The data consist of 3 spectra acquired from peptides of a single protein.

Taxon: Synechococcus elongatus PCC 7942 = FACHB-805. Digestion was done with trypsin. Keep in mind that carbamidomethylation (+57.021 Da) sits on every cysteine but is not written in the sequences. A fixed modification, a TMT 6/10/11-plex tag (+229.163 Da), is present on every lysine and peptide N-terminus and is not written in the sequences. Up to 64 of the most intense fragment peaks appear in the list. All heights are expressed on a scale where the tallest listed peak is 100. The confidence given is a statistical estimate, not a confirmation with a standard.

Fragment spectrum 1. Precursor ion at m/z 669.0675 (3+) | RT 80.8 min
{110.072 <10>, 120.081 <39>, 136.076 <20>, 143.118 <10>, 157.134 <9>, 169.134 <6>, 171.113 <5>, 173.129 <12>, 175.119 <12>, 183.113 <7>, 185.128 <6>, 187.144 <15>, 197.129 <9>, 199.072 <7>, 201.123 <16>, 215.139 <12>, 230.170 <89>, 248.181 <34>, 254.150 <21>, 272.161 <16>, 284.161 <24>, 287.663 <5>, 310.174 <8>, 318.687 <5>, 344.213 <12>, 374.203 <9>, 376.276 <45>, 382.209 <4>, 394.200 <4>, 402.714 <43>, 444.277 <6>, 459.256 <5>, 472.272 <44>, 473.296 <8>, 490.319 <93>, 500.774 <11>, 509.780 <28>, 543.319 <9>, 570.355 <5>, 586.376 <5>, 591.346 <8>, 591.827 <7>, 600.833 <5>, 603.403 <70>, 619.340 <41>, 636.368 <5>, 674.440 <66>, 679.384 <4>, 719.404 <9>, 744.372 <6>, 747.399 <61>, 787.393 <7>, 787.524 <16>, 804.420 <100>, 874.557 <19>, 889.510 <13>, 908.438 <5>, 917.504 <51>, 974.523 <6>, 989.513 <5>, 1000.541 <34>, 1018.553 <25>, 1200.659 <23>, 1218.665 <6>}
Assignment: NQFQGLTLSLALNK
ID confidence: confident, 99%
Peak identities: 120.081 (Imm-F), 143.118 (internal GL-28), 157.134 (internal LA-28), 171.113 (internal GL), 173.129 (internal LS-28), 183.113 (internal LS-18), 185.128 (internal LA), 187.144 (internal LT-28), 197.129 (internal LT-18), 201.123 (internal LS), 215.139 (internal LT), 230.170 (intact tag), 254.150 (internal GLT-18), 272.161 (internal GLT), 344.213 (b1), 376.276 (y1), 444.277 (a2), 472.272 (b2), 473.296 (y2-17), 490.319 (y2), 586.376 (y3-17), 591.346 (a3), 603.403 (y3), 619.340 (b3), 674.440 (y4), 719.404 (a4), 747.399 (b4), 787.393 (b5-17), 787.524 (y5), 804.420 (b5), 874.557 (y6), 889.510 (a6), 917.504 (b6), 1000.541 (b7-18), 1018.553 (b7), 1200.659 (b9-18), 1218.665 (b9)

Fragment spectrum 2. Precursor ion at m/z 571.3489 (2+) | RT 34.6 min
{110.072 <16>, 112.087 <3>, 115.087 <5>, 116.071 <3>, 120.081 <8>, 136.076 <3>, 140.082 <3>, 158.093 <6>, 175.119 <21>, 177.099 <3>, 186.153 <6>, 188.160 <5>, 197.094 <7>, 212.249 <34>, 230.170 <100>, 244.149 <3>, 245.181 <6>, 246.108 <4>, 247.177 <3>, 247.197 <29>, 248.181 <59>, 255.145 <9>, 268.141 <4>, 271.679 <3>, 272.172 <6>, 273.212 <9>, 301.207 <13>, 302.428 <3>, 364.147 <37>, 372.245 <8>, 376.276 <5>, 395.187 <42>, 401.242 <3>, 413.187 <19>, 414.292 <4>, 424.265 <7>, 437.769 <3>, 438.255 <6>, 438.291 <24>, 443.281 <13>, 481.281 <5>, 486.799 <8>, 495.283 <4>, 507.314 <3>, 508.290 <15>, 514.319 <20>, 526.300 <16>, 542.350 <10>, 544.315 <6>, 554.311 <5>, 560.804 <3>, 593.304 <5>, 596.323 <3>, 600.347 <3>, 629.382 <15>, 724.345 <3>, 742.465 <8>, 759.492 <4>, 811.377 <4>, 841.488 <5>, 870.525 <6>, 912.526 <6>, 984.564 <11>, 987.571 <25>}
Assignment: ALQSLQPR
ID confidence: confident, 99%
Peak identities: 112.087 (Imm-R-17), 158.093 (y1-17), 175.119 (y1), 230.170 (intact tag), 255.145 (y2-17), 272.172 (y2), 273.212 (a1), 301.207 (b1), 414.292 (b2), 542.350 (b3), 600.347 (y5), 629.382 (b4), 742.465 (b5), 841.488 (y7), 870.525 (b6)

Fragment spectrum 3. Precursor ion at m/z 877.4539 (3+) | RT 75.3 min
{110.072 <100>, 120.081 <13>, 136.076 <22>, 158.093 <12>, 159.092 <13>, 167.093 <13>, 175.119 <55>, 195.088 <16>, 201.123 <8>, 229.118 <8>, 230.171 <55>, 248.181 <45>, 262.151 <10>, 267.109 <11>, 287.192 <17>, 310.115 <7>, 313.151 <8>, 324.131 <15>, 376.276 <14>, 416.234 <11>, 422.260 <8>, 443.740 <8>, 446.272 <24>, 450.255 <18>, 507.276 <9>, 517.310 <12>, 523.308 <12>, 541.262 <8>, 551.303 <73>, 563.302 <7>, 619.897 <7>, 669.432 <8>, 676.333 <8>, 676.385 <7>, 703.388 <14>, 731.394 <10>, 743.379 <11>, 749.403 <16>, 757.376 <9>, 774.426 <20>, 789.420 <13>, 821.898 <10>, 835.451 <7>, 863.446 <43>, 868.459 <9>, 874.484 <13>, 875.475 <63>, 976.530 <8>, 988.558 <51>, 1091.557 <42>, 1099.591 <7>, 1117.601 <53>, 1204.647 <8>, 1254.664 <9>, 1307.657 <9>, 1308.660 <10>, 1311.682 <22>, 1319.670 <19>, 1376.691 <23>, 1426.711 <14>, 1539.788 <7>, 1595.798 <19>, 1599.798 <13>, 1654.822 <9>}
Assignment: GYTPTNIDLDGHEITAWTQLR
ID confidence: confident, 99%
Peak identities: 110.072 (Imm-H), 136.076 (Imm-Y), 158.093 (y1-17), 159.092 (Imm-W), 167.093 (internal GH-28), 175.119 (y1), 195.088 (internal GH), 201.123 (internal ID-28), 229.118 (internal ID), 230.171 (intact tag), 267.109 (internal HE), 287.192 (b1), 310.115 (internal DGH), 313.151 (internal PTN), 324.131 (internal GHE), 422.260 (a2), 450.255 (b2), 517.310 (y4), 523.308 (a3), 541.262 (internal PTNID), 551.303 (b3), 703.388 (y5), 731.394 (b5-18), 749.403 (b5), 757.376 (b12^2), 774.426 (y6), 821.898 (b13^2), 835.451 (a6), 863.446 (b6), 875.475 (y7), 976.530 (b7), 988.558 (y8), 1091.557 (b8), 1099.591 (y9-18), 1117.601 (y9), 1204.647 (b9), 1254.664 (y10), 1311.682 (y11), 1319.670 (b10), 1376.691 (b11), 1426.711 (y12), 1539.788 (y13), 1654.822 (y14)

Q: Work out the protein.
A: DUF3352 domain-containing protein (Synpcc7942_0614, Q31QM3).

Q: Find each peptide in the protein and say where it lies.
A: ALQSLQPR (233-240), NQFQGLTLSLALNK (272-285), GYTPTNIDLDGHEITAWTQLR (414-434).

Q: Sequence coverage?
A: Coverage: 43 of 559 residues, 8%.